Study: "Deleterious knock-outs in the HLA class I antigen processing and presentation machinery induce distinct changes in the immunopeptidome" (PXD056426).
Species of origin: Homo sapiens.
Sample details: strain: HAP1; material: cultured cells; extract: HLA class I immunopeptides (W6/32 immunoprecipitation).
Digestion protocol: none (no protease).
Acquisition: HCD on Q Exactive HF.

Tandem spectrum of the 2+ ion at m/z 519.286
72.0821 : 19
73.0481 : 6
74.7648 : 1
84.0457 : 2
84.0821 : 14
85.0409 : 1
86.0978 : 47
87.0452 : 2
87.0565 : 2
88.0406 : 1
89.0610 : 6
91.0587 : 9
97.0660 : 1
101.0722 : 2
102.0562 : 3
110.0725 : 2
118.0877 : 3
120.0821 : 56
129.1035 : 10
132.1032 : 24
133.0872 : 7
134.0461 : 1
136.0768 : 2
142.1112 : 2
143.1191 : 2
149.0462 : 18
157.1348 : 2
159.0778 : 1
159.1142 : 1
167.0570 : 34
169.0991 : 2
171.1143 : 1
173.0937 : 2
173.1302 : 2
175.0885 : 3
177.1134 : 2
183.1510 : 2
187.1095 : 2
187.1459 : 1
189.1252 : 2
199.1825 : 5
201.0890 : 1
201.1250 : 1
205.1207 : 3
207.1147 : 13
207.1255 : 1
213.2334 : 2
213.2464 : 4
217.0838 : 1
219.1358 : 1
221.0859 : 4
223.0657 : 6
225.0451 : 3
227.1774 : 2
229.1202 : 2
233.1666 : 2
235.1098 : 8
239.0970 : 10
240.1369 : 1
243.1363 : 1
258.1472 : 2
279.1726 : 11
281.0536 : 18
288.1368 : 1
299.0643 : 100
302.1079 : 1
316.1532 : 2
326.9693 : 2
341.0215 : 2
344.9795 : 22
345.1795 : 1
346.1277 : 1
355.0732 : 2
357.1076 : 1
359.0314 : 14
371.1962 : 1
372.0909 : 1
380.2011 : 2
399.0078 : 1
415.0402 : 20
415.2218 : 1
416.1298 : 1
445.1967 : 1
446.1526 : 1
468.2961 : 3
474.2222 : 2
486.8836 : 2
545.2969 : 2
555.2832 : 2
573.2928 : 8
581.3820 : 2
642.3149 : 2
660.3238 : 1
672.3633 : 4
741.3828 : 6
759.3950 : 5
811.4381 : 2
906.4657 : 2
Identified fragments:
| m/z | ion |
|---|---|
| 132.1032 | y1 +L |
| 279.1726 | y2 +F |
| 258.1472 | b2 +KE |
| 345.1795 | b3 +S |
| 474.2222 | b4 +E |
| 573.2928 | b5 +V |
| 672.3633 | b6 +V |
| 759.3950 | b7 +S |
| 380.2011 | b7++ |
| 906.4657 | b8 +F |
| 240.1369 | b2-H2O |
| 555.2832 | b5-H2O |
| 741.3828 | b7-H2O |
| 371.1962 | b7-H2O++ |
| 545.2969 | a5 |
| 316.1532 | int(SEV) |
| 346.1277 | int(ESE) |
| 415.2218 | int(SEVV) |
| 445.1967 | int(ESEV) |
| 72.0821 | imm(V) |
| 84.0457 | imm(E-H2O) |
| 84.0821 | imm(K-NH3) |
| 86.0978 | imm(L/I) |
| 102.0562 | imm(E) |
| 120.0821 | imm(F) |
Top candidate: KESEVVSFL (firm)
Modified residues: none; Chemical formula: C47H76N10O16; Monoisotopic mass: 1036.5441 Da; Share of listed intensity explained: 35%; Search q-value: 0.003; Protein match: Teneurin-4 (TENM4, Q6N022); Measured neutral mass: 1036.557 Da